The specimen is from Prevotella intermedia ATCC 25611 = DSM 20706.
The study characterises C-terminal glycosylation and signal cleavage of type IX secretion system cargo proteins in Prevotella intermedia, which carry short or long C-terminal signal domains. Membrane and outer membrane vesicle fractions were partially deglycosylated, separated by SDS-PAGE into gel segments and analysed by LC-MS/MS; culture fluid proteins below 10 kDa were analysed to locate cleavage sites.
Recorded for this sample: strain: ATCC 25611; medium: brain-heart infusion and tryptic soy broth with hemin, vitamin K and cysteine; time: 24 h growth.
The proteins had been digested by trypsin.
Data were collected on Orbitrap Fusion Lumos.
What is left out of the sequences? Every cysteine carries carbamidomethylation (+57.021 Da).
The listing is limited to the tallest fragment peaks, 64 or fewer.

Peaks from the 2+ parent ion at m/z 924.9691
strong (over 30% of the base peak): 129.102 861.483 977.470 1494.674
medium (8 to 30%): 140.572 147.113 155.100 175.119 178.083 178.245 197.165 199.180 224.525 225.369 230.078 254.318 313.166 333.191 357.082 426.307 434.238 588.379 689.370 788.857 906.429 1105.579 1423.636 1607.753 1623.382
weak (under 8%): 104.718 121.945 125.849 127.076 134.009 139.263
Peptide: KIIATTEDPAEAYEAAR
Match confidence: probable
Other candidates: n/a
Elemental formula: C80H129N21O29 | Theoretical neutral mass: 1847.9265 Da | Mass error: -1.5 ppm | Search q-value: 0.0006 | From protein: Small ribosomal subunit protein uS14 (rpsN, A0A0H5B884) | Residues: 29-45 | Protein's organism: Prevotella intermedia | Observed mass: 1847.924 Da
Ions assigned: 175.119 (y1), 426.307 (b4), 977.470 (y9), 1423.636 (y13), 1494.674 (y14), 1607.753 (y15)